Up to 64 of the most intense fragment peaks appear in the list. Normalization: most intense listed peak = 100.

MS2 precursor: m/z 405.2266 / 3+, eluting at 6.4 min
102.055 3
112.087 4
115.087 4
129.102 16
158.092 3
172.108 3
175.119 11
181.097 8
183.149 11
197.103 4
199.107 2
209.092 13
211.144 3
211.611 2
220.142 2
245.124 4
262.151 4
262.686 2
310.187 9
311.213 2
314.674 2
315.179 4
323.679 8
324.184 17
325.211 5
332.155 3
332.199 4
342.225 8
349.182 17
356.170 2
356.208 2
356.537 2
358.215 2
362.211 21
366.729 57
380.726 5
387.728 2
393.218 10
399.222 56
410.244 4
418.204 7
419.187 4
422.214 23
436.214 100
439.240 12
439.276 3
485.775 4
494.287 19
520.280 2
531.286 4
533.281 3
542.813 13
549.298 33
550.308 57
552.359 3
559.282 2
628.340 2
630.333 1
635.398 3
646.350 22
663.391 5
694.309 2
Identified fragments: [(102.06, "a1"), (112.09, "R-NH3 immonium"), (158.09, "y1-NH3"), (175.12, "y1"), (183.15, "internal PL-CO"), (199.11, "a2"), (209.09, "b2-H2O"), (211.14, "internal PL"), (211.61, "b4-H2O 2+"), (245.12, "y2-NH3"), (262.15, "y2"), (314.67, "y6-H2O 2+"), (323.68, "y6 2+"), (324.18, "b6-H2O 2+"), (332.16, "y3-NH3"), (342.23, "internal GRK"), (349.18, "y3"), (362.21, "y10 3+"), (380.73, "b7-H2O 2+"), (387.73, "y7 2+"), (399.22, "precursor-H2O 3+"), (418.20, "y4-H2O"), (419.19, "y4-NH3"), (422.21, "b4-H2O"), (436.21, "y4"), (439.28, "internal PGRK"), (485.78, "y9-NH3 2+"), (494.29, "y9 2+"), (520.28, "b10 2+"), (531.29, "y5-H2O"), (542.81, "y10 2+"), (549.30, "y5"), (550.31, "b5-H2O"), (628.34, "y6-H2O"), (646.35, "y6")]
Proposed peptide: EPGRKPLSSSR 0.99
Modifications: none | Molecular formula: C50H88N18O17 | Explained intensity: 74% | Backbone bonds with an ion: 9 of 10 | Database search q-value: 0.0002 | Measured neutral mass: 1212.658 Da

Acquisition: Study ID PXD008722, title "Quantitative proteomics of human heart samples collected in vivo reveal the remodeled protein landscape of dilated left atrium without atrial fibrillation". The sample material stems from Homo sapiens. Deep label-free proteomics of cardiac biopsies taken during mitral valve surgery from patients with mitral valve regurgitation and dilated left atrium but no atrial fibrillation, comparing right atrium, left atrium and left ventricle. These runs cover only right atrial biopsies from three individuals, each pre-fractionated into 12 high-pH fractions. Digestion was done with trypsin. Fragment spectra were generated by HCD and measured on Q Exactive.